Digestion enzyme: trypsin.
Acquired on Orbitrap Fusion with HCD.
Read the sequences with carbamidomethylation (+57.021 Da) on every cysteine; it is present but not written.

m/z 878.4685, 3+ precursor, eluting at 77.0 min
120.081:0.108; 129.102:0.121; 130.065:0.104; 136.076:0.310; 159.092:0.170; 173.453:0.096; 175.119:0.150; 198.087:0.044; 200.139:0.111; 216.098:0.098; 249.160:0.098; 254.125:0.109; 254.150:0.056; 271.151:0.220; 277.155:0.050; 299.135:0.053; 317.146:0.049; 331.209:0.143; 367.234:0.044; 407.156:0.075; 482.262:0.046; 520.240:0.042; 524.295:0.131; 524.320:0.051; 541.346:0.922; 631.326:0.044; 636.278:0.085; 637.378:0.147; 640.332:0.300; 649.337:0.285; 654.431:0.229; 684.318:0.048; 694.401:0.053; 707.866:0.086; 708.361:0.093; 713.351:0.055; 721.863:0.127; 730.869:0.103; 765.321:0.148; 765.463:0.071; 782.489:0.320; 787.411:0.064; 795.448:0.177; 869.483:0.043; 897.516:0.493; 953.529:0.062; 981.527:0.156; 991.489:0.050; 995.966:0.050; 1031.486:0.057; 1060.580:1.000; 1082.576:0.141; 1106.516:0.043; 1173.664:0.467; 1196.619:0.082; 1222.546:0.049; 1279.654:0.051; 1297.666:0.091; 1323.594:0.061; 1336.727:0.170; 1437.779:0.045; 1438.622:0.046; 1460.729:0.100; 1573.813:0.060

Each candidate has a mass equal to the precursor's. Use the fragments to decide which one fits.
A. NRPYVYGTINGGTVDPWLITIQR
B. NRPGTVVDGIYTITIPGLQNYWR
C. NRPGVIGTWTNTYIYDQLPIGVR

Answer C: NRPGVIGTWTNTYIYDQLPIGVR. Looking at matched b and y ions, we get 2 for A, 3 for B and 24 for C.

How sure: 0.99
Explained peaks: 1060.580 (y9) | 541.346 (y5) | 897.516 (y8) | 1173.664 (y10) | 782.489 (y7) | 136.076 (Y immonium) | 640.332 (b12-H2O++) | 649.337 (b12++) | 654.431 (y6) | 271.151 (b2) | 795.448 (b8) | 1336.727 (y11) | 159.092 (W immonium) | 981.527 (b9) | 175.119 (y1) | 637.378 (b6) | 331.209 (y3) | 1082.576 (b10) | 524.295 (b5) | 721.863 (b13-H2O++) | 254.125 (b2-NH3) | 730.869 (b13++) | 1460.729 (b13) | 216.098 (TN internal) | 249.160 (YI-CO internal) | 1297.666 (b12) | 1196.619 (b11) | 407.156 (YDQ internal) | 765.463 (y7-NH3) | 787.411 (b14++) | 953.529 (a9) | 1573.813 (b14) | 254.150 (PGV internal) | 299.135 (TNT-H2O internal) | 694.401 (b7) | 524.320 (y5-NH3) | 1279.654 (b12-H2O) | 277.155 (YI internal) | 317.146 (TNT internal) | 482.262 (b9-H2O++) | 1437.779 (y12) | 198.087 (TN-H2O internal) | 367.234 (PGVI internal) | 520.240 (IYDQ internal)